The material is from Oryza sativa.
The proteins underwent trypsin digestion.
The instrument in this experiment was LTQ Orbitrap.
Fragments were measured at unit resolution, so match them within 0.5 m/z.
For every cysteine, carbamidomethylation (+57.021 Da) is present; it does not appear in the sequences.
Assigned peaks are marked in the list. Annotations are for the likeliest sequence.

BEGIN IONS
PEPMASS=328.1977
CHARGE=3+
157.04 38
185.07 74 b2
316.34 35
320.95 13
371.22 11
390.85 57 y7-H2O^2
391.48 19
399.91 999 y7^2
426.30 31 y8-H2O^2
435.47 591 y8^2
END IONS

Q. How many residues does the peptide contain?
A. Peptide length = 9 residues.

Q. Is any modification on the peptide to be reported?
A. Nope.

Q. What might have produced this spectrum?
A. IAGTSHLKR [confident, 99%]

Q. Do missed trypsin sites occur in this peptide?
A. 1 in total, after K8.

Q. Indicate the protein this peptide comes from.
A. Zinc finger BED domain-containing protein RICESLEEPER 1 (Os05g0239150, B9FJG3), residues 104 to 112; it is shared, with other genes numbering 2.

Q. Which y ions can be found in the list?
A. y7 and y8.